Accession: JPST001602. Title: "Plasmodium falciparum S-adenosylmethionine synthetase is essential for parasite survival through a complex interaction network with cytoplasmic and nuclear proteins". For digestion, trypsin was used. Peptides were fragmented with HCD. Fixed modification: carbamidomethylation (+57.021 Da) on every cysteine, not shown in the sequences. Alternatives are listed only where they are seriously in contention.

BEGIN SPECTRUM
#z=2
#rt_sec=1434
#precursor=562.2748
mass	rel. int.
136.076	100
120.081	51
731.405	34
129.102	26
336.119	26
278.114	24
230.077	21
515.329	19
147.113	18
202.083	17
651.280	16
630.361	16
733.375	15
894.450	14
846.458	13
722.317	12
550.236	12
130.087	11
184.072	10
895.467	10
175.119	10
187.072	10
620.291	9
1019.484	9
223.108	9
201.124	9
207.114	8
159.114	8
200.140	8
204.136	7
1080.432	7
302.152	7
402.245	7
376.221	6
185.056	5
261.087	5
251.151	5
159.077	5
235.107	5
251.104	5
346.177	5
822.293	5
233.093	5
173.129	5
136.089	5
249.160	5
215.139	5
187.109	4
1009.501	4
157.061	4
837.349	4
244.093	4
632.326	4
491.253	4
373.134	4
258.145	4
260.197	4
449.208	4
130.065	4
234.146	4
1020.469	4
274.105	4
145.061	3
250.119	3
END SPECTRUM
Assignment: NDYTDINLR
Match confidence: 0.99
Lower-ranked matches: -
Modifications: none | Formula: C47H74N14O18 | Monoisotopic mass: 1122.5306 Da | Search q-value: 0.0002 | Neutral mass: 1122.535 Da
Ion assignments: {"y1": 175.119, "y3": 402.245, "y4": 515.329, "y5": 630.361, "y6": 731.405, "y8": 1009.501, "b2": 230.077, "a2": 202.083, "imm. Y": 136.076}
Another precursor seems to contribute: YNILEDTQK, 2+, precursor 562.29. Ions: y1 147.113, b2 278.114, y3 376.221, y5 620.291, y6 733.375, y7 846.458